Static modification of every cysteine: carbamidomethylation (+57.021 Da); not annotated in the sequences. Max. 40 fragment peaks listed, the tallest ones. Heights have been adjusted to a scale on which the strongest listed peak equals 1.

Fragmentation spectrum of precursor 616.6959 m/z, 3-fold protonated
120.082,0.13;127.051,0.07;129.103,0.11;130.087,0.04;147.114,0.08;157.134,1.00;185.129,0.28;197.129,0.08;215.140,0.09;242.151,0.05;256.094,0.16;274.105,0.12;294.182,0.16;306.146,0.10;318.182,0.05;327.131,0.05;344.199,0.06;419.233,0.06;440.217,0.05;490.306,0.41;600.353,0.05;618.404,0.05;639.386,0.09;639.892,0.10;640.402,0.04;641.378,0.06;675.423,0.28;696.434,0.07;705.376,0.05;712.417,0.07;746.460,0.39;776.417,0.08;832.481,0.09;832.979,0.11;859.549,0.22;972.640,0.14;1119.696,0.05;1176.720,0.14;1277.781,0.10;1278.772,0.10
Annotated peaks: 147.114 (y1 +K) | 294.182 (y2 +F) | 197.129 (y3++ +V) | 490.306 (y4 +P) | 618.404 (y5 +K) | 675.423 (y6 +G) | 746.460 (y7 +A) | 859.549 (y8 +L) | 972.640 (y9 +L) | 1119.696 (y10 +F) | 1176.720 (y11 +G) | 1277.781 (y12 +T) | 639.386 (y12++) | 832.481 (y16++) | 185.129 (b2 +AL) | 242.151 (b3 +G) | 129.103 (y1-H2O) | 130.087 (y1-NH3) | 440.217 (b5-H2O) | 157.134 (a2) | 215.140 (int IT) | 256.094 (int GSE-H2O) | 274.105 (int GSE) | 306.146 (int TGF) | 318.182 (int GFL) | 344.199 (int PVF) | 419.233 (int ITGF) | 120.082 (F immonium) | 639.892 (y12++ isotope) | 832.979 (y16++ isotope)
Assignment: ALGSEITGFLLAGKPVFK (99%)
Modified residues: none | Formula: C88H142N20O23 | Cleavages seen: 14 of 17 | Taxon: Homo sapiens | Precursor neutral mass: 1847.066 Da

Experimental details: Sample species: Homo sapiens. The peptide ions were fragmented by HCD.